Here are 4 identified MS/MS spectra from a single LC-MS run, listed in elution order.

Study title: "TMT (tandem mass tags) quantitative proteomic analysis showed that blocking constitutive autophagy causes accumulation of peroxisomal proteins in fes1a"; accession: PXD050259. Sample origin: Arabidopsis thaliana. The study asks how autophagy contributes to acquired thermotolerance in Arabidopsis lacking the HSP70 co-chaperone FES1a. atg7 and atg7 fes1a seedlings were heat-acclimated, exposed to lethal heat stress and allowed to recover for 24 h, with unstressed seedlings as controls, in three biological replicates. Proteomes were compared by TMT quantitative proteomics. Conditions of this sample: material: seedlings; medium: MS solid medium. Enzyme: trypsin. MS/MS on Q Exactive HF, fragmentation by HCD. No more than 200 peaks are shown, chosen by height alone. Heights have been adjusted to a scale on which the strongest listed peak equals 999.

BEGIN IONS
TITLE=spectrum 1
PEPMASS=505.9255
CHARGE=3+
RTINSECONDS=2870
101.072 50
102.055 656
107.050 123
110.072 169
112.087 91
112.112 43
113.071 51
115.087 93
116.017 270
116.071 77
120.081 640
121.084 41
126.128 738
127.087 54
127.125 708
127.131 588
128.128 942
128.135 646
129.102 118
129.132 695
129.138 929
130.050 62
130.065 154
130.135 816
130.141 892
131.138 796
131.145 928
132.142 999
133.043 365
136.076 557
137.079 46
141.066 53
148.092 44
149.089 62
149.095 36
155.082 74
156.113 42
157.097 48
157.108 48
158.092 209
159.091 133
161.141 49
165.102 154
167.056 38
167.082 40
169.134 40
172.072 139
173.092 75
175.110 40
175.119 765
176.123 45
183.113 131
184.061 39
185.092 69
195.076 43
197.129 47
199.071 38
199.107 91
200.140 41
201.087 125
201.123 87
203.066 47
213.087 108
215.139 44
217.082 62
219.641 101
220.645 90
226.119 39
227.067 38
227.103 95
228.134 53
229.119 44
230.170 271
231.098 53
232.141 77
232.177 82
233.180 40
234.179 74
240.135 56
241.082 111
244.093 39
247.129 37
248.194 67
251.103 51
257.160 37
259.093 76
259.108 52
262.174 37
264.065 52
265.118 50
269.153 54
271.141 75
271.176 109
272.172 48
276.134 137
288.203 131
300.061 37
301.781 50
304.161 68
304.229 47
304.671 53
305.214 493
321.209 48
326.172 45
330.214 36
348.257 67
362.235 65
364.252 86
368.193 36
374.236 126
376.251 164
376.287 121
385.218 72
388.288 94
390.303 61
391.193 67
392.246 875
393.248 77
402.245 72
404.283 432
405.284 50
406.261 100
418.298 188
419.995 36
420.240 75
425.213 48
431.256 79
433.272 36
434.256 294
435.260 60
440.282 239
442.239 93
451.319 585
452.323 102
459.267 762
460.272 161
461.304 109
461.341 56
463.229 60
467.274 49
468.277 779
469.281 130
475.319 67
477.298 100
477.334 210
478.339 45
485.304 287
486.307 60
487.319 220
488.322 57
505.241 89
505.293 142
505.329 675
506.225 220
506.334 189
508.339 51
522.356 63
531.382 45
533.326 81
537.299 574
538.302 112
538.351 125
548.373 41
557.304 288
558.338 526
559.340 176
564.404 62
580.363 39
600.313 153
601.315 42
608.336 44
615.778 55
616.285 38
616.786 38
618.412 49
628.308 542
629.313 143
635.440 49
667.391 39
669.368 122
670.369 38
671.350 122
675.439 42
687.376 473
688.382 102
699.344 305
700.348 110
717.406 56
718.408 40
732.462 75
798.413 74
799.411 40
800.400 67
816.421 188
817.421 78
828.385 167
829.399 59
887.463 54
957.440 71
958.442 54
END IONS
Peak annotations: 175.119 is y1 | 288.203 is y2 | 402.245 is y3 | 459.267 is y4 | 558.338 is y5 | 687.376 is y6 | 816.421 is y7 | 887.463 is y8 | 468.277 is b1 | 628.308 is b2 | 699.344 is b3 | 828.385 is b4 | 157.108 is y1-18 | 158.092 is y1-17 | 271.176 is y2-17 | 385.218 is y3-17 | 442.239 is y4-17 | 669.368 is y6-18 | 798.413 is y7-18 | 440.282 is a1 | 600.313 is a2 | 671.350 is a3 | 271.141 is VGN internal | 102.055 is imm(E) | 112.087 is imm(R-17) | 133.043 is imm(C(cam)) | 136.076 is imm(Y) | 305.214 is whole tag | 126.128 is reporter | 127.125 is reporter | 127.131 is reporter | 128.128 is reporter | 128.135 is reporter | 129.132 is reporter | 129.138 is reporter | 130.135 is reporter | 130.141 is reporter | 131.138 is reporter | 131.145 is reporter | 132.142 is reporter | 137.079 is imm(Y) isotope | 176.123 is y1 isotope | 460.272 is y4 isotope | 469.281 is b1 isotope | 559.340 is y5 isotope | 601.315 is a2 isotope | 629.313 is b2 isotope | 670.369 is y6-18 isotope | 688.382 is y6 isotope | 700.348 is b3 isotope | 799.411 is y7-18 isotope | 817.421 is y7 isotope
First choice: (tmtpro)-YC(cam)AEEVGNLR isolated at M+1
Confidence in the match: 0.99

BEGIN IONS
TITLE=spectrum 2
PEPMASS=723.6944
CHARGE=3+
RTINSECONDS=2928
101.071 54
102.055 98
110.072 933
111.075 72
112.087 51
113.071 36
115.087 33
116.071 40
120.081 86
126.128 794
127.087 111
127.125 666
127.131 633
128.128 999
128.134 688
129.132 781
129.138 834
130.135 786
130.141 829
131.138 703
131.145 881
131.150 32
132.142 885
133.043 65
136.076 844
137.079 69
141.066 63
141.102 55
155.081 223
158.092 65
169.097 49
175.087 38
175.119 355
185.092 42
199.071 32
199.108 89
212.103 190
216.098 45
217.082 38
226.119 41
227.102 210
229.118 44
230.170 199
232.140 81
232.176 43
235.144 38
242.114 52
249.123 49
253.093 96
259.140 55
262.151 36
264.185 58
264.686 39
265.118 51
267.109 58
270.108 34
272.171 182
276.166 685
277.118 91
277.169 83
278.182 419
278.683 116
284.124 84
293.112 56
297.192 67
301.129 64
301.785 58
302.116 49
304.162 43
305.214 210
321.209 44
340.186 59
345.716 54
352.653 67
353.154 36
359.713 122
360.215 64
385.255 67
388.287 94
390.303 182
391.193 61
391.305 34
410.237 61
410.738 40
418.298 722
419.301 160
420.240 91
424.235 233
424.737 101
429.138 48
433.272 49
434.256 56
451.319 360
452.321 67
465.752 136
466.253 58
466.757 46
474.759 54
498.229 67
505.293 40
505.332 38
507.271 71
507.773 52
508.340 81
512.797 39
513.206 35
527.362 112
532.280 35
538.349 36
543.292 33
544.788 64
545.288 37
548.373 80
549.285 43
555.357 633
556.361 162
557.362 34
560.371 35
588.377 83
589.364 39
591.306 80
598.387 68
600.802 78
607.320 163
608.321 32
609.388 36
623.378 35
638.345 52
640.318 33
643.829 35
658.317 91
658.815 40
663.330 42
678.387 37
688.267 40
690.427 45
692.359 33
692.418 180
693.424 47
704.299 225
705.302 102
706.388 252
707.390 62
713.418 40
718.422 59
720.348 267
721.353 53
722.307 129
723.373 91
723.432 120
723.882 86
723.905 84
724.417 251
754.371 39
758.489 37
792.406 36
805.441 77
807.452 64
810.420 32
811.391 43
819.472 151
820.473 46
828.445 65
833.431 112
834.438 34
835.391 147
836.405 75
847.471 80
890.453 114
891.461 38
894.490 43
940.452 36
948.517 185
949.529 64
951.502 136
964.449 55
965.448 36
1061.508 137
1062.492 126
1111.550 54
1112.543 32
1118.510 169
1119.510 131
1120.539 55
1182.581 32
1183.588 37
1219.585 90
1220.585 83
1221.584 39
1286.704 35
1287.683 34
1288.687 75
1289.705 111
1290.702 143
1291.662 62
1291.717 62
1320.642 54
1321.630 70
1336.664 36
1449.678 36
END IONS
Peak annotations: 175.119 is y1 | 272.171 is y2 | 385.255 is y3 | 692.418 is y6 | 807.452 is y7 | 951.502 is y9 | 640.318 is y12^2+ | 420.240 is b1 | 549.285 is b2 | 663.330 is b3 | 720.348 is b4 | 833.431 is b5 | 890.453 is b6 | 158.092 is y1-17 | 940.452 is b16-18^2+ | 805.441 is a5 | 102.055 is imm(E) | 110.072 is imm(H) | 112.087 is imm(R-17) | 133.043 is imm(C(cam)) | 305.214 is whole tag | 126.128 is reporter | 127.125 is reporter | 127.131 is reporter | 128.128 is reporter | 128.134 is reporter | 129.132 is reporter | 129.138 is reporter | 130.135 is reporter | 130.141 is reporter | 131.138 is reporter | 131.145 is reporter | 131.150 is reporter | 132.142 is reporter | 111.075 is imm(H) isotope | 693.424 is y6 isotope | 721.353 is b4 isotope | 834.438 is b5 isotope | 891.461 is b6 isotope
First choice: (tmtpro)-DENGIGPAC(cam)GSN(deam)GHLLPR
Confidence in the match: 0.95

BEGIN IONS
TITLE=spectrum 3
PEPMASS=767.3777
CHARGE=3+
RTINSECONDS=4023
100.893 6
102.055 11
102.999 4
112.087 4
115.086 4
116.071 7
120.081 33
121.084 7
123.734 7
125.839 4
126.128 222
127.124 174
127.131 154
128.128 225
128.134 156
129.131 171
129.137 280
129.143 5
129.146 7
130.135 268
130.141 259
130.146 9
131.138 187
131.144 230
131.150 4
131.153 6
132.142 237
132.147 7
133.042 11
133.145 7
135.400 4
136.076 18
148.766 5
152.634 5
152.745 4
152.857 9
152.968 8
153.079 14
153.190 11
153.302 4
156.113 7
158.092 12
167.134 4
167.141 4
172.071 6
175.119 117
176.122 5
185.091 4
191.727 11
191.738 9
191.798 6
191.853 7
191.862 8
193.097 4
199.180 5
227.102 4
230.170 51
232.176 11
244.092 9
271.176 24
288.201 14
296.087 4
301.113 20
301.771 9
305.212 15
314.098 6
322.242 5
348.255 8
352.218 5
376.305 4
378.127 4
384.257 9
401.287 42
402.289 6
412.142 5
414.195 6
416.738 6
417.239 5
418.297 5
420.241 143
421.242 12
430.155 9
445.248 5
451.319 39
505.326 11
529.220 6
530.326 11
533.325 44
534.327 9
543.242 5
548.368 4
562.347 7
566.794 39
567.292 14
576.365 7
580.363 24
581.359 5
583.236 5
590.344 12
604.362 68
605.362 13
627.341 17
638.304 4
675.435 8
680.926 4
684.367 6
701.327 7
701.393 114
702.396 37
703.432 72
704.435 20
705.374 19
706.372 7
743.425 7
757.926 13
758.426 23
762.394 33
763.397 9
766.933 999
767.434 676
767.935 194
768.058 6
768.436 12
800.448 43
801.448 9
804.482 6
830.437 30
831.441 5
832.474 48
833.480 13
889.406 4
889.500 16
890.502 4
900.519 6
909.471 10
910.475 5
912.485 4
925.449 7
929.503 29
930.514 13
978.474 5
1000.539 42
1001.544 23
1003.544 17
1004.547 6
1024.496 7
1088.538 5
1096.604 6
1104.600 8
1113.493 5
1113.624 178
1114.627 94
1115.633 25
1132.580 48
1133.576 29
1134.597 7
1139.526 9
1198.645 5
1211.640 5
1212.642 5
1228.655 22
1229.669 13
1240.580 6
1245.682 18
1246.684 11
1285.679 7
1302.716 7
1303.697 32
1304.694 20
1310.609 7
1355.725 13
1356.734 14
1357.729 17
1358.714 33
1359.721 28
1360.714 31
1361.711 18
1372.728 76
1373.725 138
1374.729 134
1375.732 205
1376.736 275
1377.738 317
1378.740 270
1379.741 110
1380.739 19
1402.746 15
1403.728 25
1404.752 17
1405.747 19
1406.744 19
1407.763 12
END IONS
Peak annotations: 451.319 is y1 | 580.363 is y2 | 743.425 is y3 | 800.448 is y4 | 420.241 is b1 | 533.325 is b2 | 590.344 is b3 | 705.374 is b4 | 762.394 is b5 | 909.471 is b6 | 1024.496 is b7 | 1139.526 is b8 | 505.326 is a2 | 562.347 is a3 | 102.055 is imm(E) | 120.081 is imm(F) | 133.042 is imm(C(cam)) | 136.076 is imm(Y) | 305.212 is whole tag | 126.128 is reporter | 127.124 is reporter | 127.131 is reporter | 128.128 is reporter | 128.134 is reporter | 129.131 is reporter | 129.137 is reporter | 129.143 is reporter | 130.135 is reporter | 130.141 is reporter | 130.146 is reporter | 131.138 is reporter | 131.144 is reporter | 131.150 is reporter | 132.142 is reporter | 132.147 is reporter | 133.145 is reporter | 121.084 is imm(F) isotope | 421.242 is b1 isotope | 534.327 is b2 isotope | 706.372 is b4 isotope | 763.397 is b5 isotope | 801.448 is y4 isotope | 910.475 is b6 isotope
First choice: (tmtpro)-DIGDGFDDTC(cam)VGYEK(tmtpro) isolated at M+1
Confidence in the match: 0.90

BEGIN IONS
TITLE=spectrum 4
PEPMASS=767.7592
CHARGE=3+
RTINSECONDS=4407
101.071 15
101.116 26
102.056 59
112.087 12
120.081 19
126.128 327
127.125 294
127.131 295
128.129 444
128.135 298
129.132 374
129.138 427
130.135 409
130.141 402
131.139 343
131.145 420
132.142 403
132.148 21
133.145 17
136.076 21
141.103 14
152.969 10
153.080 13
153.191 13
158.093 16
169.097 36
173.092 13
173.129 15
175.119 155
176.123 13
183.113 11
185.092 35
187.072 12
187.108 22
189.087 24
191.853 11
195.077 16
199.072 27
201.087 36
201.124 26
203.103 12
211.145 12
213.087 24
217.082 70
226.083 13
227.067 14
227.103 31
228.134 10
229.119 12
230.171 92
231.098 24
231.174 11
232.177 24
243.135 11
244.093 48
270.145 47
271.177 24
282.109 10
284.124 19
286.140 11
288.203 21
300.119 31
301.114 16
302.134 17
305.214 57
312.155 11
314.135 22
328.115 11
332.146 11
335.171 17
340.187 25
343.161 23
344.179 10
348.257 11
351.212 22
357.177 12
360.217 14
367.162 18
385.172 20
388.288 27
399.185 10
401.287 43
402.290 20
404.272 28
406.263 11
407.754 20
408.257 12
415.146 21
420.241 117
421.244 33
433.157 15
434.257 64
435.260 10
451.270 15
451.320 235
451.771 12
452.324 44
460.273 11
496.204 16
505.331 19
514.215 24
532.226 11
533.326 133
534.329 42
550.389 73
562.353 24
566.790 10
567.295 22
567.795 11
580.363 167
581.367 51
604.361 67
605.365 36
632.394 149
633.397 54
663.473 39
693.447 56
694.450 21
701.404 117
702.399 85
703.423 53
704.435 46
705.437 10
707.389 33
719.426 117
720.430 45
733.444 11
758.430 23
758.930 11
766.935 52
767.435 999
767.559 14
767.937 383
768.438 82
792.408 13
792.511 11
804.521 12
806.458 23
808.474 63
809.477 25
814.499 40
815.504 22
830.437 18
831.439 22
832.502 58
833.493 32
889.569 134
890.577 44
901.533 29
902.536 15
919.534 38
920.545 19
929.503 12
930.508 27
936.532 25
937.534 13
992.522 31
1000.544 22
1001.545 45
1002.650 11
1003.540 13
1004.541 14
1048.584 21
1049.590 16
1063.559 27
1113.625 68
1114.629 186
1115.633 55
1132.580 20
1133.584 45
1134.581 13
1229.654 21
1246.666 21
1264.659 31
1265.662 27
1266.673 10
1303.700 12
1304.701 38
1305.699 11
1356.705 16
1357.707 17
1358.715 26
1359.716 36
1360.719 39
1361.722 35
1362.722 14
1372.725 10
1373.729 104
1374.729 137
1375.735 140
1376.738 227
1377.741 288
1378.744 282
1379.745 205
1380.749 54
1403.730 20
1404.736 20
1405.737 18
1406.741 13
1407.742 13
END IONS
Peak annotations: 451.320 is y1 | 580.363 is y2 | 693.447 is y3 | 808.474 is y4 | 936.532 is y5 | 434.257 is b1 | 533.326 is b2 | 632.394 is b3 | 719.426 is b4 | 832.502 is b5 | 919.534 is b6 | 1048.584 is b7 | 1264.659 is b9 | 562.353 is y2-18 | 814.499 is b5-18 | 901.533 is b6-18 | 406.263 is a1 | 505.331 is a2 | 804.521 is a5 | 343.161 is DVQ internal | 357.177 is QDI internal | 433.157 is SETD internal | 101.071 is imm(Q) | 102.056 is imm(E) | 305.214 is whole tag | 126.128 is reporter | 127.125 is reporter | 127.131 is reporter | 128.129 is reporter | 128.135 is reporter | 129.132 is reporter | 129.138 is reporter | 130.135 is reporter | 130.141 is reporter | 131.139 is reporter | 131.145 is reporter | 132.142 is reporter | 132.148 is reporter | 133.145 is reporter | 435.260 is b1 isotope | 452.324 is y1 isotope | 534.329 is b2 isotope | 581.367 is y2 isotope | 633.397 is b3 isotope | 694.450 is y3 isotope | 720.430 is b4 isotope | 809.477 is y4 isotope | 815.504 is b5-18 isotope | 902.536 is b6-18 isotope | 920.545 is b6 isotope | 937.534 is y5 isotope | 1049.590 is b7 isotope | 1265.662 is b9 isotope | 1266.673 is b9 2nd isotope
First choice: (tmtpro)-EVVSLSETDVQDIEK(tmtpro) isolated at M+2
Confidence in the match: 0.99